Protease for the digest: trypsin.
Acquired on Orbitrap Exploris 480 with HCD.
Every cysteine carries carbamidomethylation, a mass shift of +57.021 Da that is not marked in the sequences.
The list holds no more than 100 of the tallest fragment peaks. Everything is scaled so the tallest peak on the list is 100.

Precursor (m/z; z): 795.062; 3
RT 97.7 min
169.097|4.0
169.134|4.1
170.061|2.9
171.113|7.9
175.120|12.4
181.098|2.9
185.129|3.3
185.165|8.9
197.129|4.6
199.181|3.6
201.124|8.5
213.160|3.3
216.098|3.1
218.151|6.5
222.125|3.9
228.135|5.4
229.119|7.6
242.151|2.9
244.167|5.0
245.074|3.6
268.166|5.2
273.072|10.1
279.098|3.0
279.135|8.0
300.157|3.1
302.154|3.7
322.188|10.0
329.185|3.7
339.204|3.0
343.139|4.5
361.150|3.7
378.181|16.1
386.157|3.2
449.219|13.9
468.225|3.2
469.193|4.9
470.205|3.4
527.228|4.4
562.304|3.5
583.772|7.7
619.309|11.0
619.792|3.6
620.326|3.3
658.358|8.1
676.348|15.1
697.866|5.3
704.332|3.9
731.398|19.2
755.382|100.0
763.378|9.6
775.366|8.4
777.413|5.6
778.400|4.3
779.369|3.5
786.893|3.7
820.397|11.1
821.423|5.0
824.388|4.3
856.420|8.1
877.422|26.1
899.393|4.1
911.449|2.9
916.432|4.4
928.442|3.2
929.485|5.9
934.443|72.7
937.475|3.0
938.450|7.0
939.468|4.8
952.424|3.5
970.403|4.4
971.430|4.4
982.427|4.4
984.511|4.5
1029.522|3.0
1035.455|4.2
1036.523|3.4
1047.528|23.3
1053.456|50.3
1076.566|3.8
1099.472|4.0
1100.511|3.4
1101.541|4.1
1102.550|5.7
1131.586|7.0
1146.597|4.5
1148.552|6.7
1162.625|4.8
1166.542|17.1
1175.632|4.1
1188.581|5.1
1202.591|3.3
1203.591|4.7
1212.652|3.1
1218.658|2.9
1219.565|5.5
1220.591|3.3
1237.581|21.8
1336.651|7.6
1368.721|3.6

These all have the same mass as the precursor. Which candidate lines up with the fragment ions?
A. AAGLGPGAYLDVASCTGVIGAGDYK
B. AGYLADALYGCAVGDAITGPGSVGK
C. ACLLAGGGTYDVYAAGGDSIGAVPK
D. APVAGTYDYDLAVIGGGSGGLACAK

D (APVAGTYDYDLAVIGGGSGGLACAK).

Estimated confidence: 0.99
What each peak is:
- 169.097: b(2)
- 169.134: int PV-CO
- 171.113: int VA
- 185.129: int LA
- 185.165: int VI-CO
- 197.129: int PV
- 201.124: y(2)-NH3
- 213.160: int VI
- 218.151: y(2)
- 228.135: int VAG
- 229.119: int DL
- 242.151: int GLA
- 268.166: b(3)
- 279.098: int YD
- 300.157: int DLA
- 329.185: int VAGT
- 339.204: b(4)
- 378.181: y(3)
- 449.219: y(4)
- 562.304: y(5)
- 676.348: y(7)
- 763.378: y(8)
- 775.366: b(8)
- 820.397: y(9)
- 877.422: y(10)
- 916.432: y(11)-H2O
- 934.443: y(11)
- 1029.522: y(12)-H2O
- 1035.455: b(10)-H2O
- 1047.528: y(12)
- 1053.456: b(10)
- 1146.597: y(13)
- 1166.542: b(11)
- 1219.565: b(12)-H2O
- 1237.581: b(12)
- 1336.651: b(13)